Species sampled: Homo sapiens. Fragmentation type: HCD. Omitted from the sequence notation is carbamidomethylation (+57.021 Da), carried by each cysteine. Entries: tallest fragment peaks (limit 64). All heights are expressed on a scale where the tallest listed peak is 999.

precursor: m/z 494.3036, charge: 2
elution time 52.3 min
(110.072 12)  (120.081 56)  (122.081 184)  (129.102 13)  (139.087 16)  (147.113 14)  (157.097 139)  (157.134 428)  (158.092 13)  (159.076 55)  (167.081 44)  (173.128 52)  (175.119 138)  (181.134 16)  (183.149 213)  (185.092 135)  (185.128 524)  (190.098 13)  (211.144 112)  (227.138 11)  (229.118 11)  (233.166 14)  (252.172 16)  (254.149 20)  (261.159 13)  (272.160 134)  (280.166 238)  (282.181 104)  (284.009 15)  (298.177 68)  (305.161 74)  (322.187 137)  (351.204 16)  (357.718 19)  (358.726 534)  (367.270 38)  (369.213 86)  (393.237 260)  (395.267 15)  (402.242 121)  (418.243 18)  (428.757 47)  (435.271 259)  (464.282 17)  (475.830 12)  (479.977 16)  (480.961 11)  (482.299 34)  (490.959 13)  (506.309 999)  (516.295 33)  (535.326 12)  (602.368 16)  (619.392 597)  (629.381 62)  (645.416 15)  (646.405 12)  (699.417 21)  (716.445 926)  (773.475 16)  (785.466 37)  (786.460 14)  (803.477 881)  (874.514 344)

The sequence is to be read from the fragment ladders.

Precursor record: m/z 494.3036 | charge 2+ | neutral mass 986.593 Da.

y fragments, read from the C-terminus, starting with one water and one proton (19.018):
y1 175.119: +156.101 = R
y2 322.187: +147.068 = F
y3 435.271: +113.084 = L/I
y4 506.309: +71.038 = A
y5 619.392: +113.083 = L/I
y6 716.445: +97.053 = P
y7 803.477: +87.032 = S
y8 874.514: +71.037 = A
MH+ minus the last y ion: 113.09 = L/I

b-ion ladder, read starting at the N-terminus, from a single proton (1.007):
b2 185.128: +184.121 = a gap that could be A + L/I
b3 272.160: +87.032 = S
b4 369.213: +97.053 = P
b5 482.299: +113.086 = L/I

This spectrum was matched to LASPLAIFR, which has a computed mass of 986.591 Da. Caveat: nothing in these steps tells L from I.

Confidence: very high, 99%
Fragment annotation:
m/z 120.081: F immonium
m/z 157.097: int(SP-CO)
m/z 157.134: a2
m/z 158.092: y1-NH3
m/z 159.076: int(AS)
m/z 167.081: int(SP-H2O)
m/z 175.119: y1
m/z 183.149: int(PL-CO)
m/z 185.092: int(SP)
m/z 185.128: b2
m/z 211.144: int(PL)
m/z 233.166: int(IF-CO)
m/z 254.149: b3-H2O
m/z 261.159: int(IF)
m/z 272.160: b3
m/z 280.166: int(SPL-H2O)
m/z 282.181: int(PLA)
m/z 298.177: int(SPL)
m/z 305.161: y2-NH3
m/z 322.187: y2
m/z 351.204: b4-H2O
m/z 358.726: y6++
m/z 369.213: b4
m/z 393.237: y7-H2O++
m/z 395.267: int(PLAI)
m/z 402.242: y7++
m/z 418.243: y3-NH3
m/z 428.757: y8-H2O++
m/z 435.271: y3
m/z 464.282: b5-H2O
m/z 482.299: b5
m/z 506.309: y4
m/z 535.326: b6-H2O
m/z 602.368: y5-NH3
m/z 619.392: y5
m/z 699.417: y6-NH3
m/z 716.445: y6
m/z 785.466: y7-H2O
m/z 803.477: y7
m/z 874.514: y8